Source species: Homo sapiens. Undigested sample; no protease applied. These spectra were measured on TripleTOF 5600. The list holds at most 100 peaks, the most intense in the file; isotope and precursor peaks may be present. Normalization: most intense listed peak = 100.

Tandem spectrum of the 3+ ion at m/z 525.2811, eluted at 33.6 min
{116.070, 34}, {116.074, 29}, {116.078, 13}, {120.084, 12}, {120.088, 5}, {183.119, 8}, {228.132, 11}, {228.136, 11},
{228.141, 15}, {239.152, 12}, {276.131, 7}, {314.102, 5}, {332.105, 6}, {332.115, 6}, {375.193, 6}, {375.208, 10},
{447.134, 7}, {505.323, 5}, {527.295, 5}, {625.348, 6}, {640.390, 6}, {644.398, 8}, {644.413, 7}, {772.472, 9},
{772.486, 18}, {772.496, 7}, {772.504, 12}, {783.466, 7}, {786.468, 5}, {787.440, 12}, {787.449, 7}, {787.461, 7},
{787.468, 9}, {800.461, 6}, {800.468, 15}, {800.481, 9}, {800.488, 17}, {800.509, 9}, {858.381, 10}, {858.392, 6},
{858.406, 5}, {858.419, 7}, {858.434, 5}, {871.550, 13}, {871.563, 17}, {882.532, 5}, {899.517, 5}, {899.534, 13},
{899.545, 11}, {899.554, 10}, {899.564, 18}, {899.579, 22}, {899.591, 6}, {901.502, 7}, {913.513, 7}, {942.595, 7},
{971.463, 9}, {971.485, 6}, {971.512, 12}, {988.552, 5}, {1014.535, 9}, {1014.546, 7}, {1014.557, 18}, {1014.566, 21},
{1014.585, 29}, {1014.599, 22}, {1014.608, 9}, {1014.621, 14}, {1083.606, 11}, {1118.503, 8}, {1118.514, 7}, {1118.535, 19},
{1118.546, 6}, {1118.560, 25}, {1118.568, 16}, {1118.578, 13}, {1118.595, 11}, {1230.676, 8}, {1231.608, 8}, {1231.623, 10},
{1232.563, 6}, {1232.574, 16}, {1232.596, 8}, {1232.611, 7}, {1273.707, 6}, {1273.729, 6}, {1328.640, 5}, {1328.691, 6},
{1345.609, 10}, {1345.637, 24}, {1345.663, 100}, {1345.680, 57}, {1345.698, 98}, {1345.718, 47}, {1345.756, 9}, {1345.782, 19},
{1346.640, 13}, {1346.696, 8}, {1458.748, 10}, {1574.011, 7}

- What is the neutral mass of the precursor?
  First m/z − 1.00728, then × 3: 1572.821 Da.

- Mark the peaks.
  116.070 y1+
228.136 b2+
375.208 b3+
644.398 b5+
800.481 b7+
899.545 b8+
1014.566 b9+
1230.676 b11+
1345.680 b12+
1458.748 b13+
1328.691 y12-H2O+
783.466 b7-NH3+
882.532 b8-NH3+
1083.606 b10-H2O+
1328.640 b12-NH3+
772.486 a7+
871.550 a8+
120.084 F immonium

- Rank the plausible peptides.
  LNFIRGVVDSEDLP (0.99)